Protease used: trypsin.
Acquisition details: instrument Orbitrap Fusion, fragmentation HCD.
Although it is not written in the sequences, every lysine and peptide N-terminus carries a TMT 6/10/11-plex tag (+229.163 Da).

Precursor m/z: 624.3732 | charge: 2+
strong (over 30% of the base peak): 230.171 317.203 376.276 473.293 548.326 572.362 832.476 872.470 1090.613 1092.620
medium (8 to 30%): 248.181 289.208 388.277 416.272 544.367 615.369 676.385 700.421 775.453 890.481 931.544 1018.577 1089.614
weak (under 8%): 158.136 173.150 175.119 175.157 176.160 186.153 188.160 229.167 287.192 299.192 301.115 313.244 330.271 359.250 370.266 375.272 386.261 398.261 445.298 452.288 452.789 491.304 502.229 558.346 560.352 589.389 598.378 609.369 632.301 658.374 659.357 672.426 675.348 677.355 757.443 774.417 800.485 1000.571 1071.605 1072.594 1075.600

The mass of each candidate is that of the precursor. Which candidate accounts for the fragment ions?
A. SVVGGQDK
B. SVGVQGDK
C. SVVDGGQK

It is B, SVGVQGDK. Matched b and y fragment ions: 10 for A, 14 for B and 6 for C.

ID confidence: firm
Fragment ions: y1 376.276, y2 491.304, y3 548.326, y4 676.385, y5 775.453, y6 832.476, y7 931.544, b1 317.203, b2 416.272, b3 473.293, b4 572.362, b5 700.421, b6 757.443, b7 872.470, y1-17 359.250, y4-18 658.374, y4-17 659.357, b2-18 398.261, a1 289.208, a2 388.277, a3 445.298, a4 544.367, a5 672.426, parent-18^2 615.369, internal QGD 301.115, whole tag 230.171